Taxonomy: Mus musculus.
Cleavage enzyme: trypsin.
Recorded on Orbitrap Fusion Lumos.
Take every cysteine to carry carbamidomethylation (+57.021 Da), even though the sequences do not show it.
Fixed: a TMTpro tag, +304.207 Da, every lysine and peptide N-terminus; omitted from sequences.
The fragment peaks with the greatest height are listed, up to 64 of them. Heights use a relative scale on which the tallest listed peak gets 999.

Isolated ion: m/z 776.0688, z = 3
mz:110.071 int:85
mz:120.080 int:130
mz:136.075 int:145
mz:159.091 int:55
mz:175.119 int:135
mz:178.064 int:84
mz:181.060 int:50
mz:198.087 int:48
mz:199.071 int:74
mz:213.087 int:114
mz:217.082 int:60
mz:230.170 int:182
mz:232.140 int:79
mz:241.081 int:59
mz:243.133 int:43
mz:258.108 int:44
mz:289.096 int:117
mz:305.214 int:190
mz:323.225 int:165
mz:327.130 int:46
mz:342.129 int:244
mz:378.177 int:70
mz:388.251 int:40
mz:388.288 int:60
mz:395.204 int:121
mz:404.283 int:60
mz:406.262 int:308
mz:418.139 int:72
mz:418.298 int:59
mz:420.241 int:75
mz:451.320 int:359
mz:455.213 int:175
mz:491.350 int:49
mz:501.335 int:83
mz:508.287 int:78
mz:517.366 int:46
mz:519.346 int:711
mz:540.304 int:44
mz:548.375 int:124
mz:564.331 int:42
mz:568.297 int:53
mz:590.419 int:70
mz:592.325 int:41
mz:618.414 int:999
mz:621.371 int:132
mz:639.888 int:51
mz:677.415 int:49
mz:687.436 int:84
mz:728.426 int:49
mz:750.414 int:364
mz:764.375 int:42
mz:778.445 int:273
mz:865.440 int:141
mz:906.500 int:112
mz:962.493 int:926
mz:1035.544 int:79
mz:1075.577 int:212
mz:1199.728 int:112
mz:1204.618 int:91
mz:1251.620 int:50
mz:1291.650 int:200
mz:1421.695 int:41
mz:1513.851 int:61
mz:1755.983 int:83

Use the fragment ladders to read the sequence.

The neutral mass calculated from the precursor m/z 776.0688 and charge 3+ is 2325.185 Da.

Stepping through the y ions from the C-terminus, beginning from water plus a proton (19.018):
y1 175.119: +156.101 = R
y2 232.140: +57.021 = G
y3 395.204: +163.064 = Y
y4 508.287: +113.083 = L/I
y5 621.371: +113.084 = L/I
y6 750.414: +129.043 = E
y7 865.440: +115.026 = D
y8 962.493: +97.053 = P
y9 1075.577: +113.084 = L/I
y10 1204.618: +129.041 = E
y11 1291.650: +87.032 = S
Mass difference, last y ion to MH+: 1034.54 = residues not identified by this step

b ions: N-terminus first, starting mass one proton (1.007):
b1 406.262: +405.255 = T with the terminal +304.21
b2 519.346: +113.084 = L/I
b3 618.414: +99.068 = V
b4 778.445: +160.031 = C(+57.02)
b5 906.500: +128.055 = Q
b6 1035.544: +129.044 = E
b8 1251.620: +216.076 = a gap that could be D + T, or E + S

Matched to TIVCQESELPDELLYGR, 2325.185 Da calc. The masses do not tell L from I, so that choice is not read from the ladders.

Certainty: 0.99
Identified fragments:
136.075	imm(Y)
175.119	y1
199.071	internal-ES-H2O
213.087	internal-PD
217.082	internal-ES
232.140	y2
243.133	internal-EL
258.108	internal-QE
289.096	internal-CQ
305.214	whole tag
342.129	internal-PDE
378.177	y3-NH3
395.204	y3
406.262	b1
418.139	internal-CQE
455.213	internal-ELPD
491.350	a2
501.335	b2-H2O
508.287	y4
519.346	b2
568.297	internal-PDELL
590.419	a3
618.414	b3
621.371	y5
750.414	y6
778.445	b4
865.440	y7
906.500	b5
962.493	y8
1035.544	b6
1075.577	y9
1204.618	y10
1251.620	b8
1291.650	y11